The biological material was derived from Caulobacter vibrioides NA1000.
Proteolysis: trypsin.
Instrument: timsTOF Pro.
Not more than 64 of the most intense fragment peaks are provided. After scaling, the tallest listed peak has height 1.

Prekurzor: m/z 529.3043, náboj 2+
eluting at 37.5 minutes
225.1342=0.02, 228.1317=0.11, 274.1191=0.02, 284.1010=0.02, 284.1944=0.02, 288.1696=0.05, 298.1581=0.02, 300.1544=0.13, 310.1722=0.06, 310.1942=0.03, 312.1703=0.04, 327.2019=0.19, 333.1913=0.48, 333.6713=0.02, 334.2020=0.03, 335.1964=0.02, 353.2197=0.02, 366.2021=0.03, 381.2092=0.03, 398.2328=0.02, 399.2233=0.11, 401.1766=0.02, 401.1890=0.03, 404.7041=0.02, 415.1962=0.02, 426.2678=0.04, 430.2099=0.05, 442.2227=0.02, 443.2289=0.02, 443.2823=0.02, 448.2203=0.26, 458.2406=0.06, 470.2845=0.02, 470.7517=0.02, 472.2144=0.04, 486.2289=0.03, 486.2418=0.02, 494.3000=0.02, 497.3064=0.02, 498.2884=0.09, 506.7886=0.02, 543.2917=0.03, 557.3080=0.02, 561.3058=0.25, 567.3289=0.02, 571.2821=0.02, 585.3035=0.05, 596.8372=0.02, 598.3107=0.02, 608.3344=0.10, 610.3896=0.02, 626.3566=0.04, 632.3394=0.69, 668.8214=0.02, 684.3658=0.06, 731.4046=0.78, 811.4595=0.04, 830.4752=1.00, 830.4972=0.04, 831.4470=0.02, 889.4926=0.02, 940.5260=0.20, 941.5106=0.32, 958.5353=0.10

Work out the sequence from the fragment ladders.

The precursor ion at m/z 529.3043 carries charge 2+, so its neutral mass is 1056.594 Da.

Start at 19.018 (water plus a proton) and follow the y series from the C-terminus:
y2 333.1913: +314.1735 = a gap that fits K + W (order open)
y3 448.2203: +115.0290 = D
y4 561.3058: +113.0855 = L/I
y5 632.3394: +71.0336 = A
y6 731.4046: +99.0652 = V
y7 830.4752: +99.0706 = V
y8 958.5353: +128.0601 = Q
Last y ion to MH+: 99.07 = V

Stepping through the b ions from the N-terminus, beginning from a proton (1.007):
b2 228.1317: +227.1244 = a gap that fits A + R, or L/I + N, or Q + V (order open)
b3 327.2019: +99.0702 = V
b4 426.2678: +99.0659 = V
b5 497.3064: +71.0386 = A
b6 610.3896: +113.0832 = L/I
Last b ion to MH+ minus water: 429.20 = a stretch of undetermined residues

Result: VQVVALD(314.1735 Da), incomplete where a mass is shown. Mass does not tell L from I, so L stands for either.

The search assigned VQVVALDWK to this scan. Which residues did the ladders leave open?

Gap 314.1735 -> WK (314.174)
The whole peptide comes to 1056.597 Da, against 1056.594 measured.

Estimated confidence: very strong
Assigned peaks: b2 = 228.13 | internal-VAL = 284.19 | internal-ALD = 300.15 | b3-NH3 = 310.17 | b3 = 327.20 | y2 = 333.19 | y6^2 = 366.20 | internal-VALD = 399.22 | internal-LDW = 415.20 | b4 = 426.27 | y3-H2O = 430.21 | y3 = 448.22 | b5 = 497.31 | y4-H2O = 543.29 | y4 = 561.31 | b6 = 610.39 | y5 = 632.34 | y6 = 731.40 | y7 = 830.48 | y8-H2O = 940.53 | y8-NH3 = 941.51 | y8 = 958.54